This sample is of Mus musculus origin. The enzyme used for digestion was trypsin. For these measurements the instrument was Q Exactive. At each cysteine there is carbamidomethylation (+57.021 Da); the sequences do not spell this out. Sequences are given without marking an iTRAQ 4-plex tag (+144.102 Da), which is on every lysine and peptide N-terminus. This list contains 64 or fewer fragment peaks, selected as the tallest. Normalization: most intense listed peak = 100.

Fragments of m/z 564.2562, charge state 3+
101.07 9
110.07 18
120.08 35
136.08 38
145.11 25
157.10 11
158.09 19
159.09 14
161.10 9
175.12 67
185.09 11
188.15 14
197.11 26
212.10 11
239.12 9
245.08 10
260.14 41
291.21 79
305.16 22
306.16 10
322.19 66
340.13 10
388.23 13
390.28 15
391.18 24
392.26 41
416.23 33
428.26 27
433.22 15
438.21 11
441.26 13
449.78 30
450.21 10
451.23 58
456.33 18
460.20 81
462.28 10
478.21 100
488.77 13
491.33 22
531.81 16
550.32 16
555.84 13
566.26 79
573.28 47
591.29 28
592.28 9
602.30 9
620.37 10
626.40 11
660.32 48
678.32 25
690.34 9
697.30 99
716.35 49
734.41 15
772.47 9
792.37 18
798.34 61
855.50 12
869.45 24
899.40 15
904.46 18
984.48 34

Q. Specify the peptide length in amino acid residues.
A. Length: 13 residues.

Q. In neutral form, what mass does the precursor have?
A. A neutral mass of 1689.747 Da follows from (m/z − 1.00728) × 3.

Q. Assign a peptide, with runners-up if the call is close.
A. DMSISNTTMDEFR
Posterior probability: 0.99

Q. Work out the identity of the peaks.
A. imm. F at 120.08, cleaved tag at 145.11, y1-NH3 at 158.09, y1 at 175.12, internal DE at 245.08, b1 at 260.14, y2-NH3 at 305.16, y2 at 322.19, b2 at 391.18, y3-H2O at 433.22, a3 at 450.21, y3 at 451.23, b3-H2O at 460.20, b3 at 478.21, y4 at 566.26, b4-H2O at 573.28, b4 at 591.29, b5-H2O at 660.32, b5 at 678.32, y5 at 697.30, b6 at 792.37, y6 at 798.34, y7 at 899.40

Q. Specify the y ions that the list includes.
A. y1, y2, y3, y4, y5, y6 and y7.

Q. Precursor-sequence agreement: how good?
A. Error +0.5 ppm vs. calculated m/z 564.2559.